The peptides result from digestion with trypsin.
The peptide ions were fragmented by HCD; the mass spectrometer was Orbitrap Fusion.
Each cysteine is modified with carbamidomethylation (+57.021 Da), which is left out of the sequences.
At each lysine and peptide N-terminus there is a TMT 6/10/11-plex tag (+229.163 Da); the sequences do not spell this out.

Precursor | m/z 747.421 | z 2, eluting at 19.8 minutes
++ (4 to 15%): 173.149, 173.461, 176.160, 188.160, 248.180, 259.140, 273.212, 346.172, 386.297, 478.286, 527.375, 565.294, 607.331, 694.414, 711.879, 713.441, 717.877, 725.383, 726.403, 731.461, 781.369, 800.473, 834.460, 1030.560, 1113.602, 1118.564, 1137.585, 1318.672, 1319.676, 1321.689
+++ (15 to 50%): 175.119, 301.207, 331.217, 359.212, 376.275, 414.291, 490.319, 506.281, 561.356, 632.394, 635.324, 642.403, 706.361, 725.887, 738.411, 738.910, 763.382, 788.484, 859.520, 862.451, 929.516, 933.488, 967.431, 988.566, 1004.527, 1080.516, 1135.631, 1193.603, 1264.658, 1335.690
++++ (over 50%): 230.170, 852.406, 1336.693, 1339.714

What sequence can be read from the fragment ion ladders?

From precursor m/z 747.421 and charge 2+, the neutral mass comes to 1492.827 Da.

In the y series, reading runs from the C-terminus and begins at water plus a proton (19.018):
y1 376.275: +357.257 = K(+229.16)
y2 490.319: +114.044 = N
y3 561.356: +71.037 = A
y4 632.394: +71.038 = A
y5 731.461: +99.067 = V
y6 788.484: +57.023 = G
y7 859.520: +71.036 = A
y8 988.566: +129.046 = E
y9 1135.631: +147.065 = F
Taking the last y ion from MH+ leaves 358.20 = E with the terminal +229.16

b fragments, read from the N-terminus, starting with one proton (1.007):
b1 359.212: +358.205 = E with the terminal +229.16
b2 506.281: +147.069 = F
b3 635.324: +129.043 = E
b4 706.361: +71.037 = A
b5 763.382: +57.021 = G
b6 862.451: +99.069 = V
b7 933.488: +71.037 = A
b8 1004.527: +71.039 = A
b9 1118.564: +114.037 = N
Between the last b ion and the whole peptide (MH+ - H2O): 357.26 = K(+229.16)

The assignment is EFEAGVAANK, and calculation gives its mass as 1492.829 Da.

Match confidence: 0.99
Annotation: intact tag = 230.17, b3 = 635.32, y4 = 632.39, b1 = 359.21, precursor-17^2+ = 738.91, y7 = 859.52, b6 = 862.45, y6 = 788.48, b5 = 763.38, precursor-18^2+ = 738.41, y9 = 1135.63, b7 = 933.49, y3 = 561.36, b4 = 706.36, y2 = 490.32, y1 = 376.28, b8 = 1004.53, y8 = 988.57, b2 = 506.28, a1 = 331.22, b9 = 1118.56, y5 = 731.46, a6 = 834.46, a3 = 607.33, a2 = 478.29
Another precursor seems to contribute: ALLDASETTSTR [z=2] - y1 = 175.12, b2 = 414.29, b3 = 527.38, y5 = 565.29, b4 = 642.40, b5 = 713.44, y7 = 781.37, b6 = 800.47, y8 = 852.41, b7 = 929.52, y9 = 967.43, b8 = 1030.56, y10 = 1080.52, y11 = 1193.60